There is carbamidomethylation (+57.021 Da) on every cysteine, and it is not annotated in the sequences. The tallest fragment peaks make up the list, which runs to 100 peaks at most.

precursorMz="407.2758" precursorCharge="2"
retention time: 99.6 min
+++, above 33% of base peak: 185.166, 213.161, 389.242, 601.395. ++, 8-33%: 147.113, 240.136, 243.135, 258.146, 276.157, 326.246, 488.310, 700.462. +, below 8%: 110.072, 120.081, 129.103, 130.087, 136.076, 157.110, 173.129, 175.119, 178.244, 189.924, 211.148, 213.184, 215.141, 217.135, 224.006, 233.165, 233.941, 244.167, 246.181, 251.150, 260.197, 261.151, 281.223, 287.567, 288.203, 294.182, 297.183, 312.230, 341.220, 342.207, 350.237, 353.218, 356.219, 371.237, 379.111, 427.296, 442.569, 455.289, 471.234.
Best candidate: LVLVLEK (prob. 0.99)
PTMs: none
Chemical formula: C39H72N8O10
Theoretical neutral mass: 812.5371 Da
Error: -0.1 ppm
Explained intensity: 85%
Backbone bonds with an ion: 6 of 6
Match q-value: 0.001
Protein match: Dolichyl-diphosphooligosaccharide--protein glycosyltransferase subunit 1 (ribo-1, Q9GZH4)
Observed mass: 812.537 Da
Residues the ladder does not order: none
Peaks accounted for: 147.113 -> y1, 276.157 -> y2, 389.242 -> y3, 488.310 -> y4, 601.395 -> y5, 700.462 -> y6, 213.161 -> b2, 326.246 -> b3, 129.103 -> y1-H2O, 130.087 -> y1-NH3, 258.146 -> y2-H2O, 185.166 -> a2, 215.141 -> int(LE-CO), 243.135 -> int(LE), 312.230 -> int(VLV), 342.207 -> int(VLE), 455.289 -> int(LVLE)

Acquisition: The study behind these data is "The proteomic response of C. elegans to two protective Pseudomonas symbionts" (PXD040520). Species of origin: Caenorhabditis elegans. Conditions of this sample: material: whole body; genotype: wild type; treatment: Pseudomonas lurida MYb11; time: 12 h post L4 (young adult); medium: peptone-free medium plates. Enzyme: trypsin. Acquired on Orbitrap Fusion Lumos with HCD.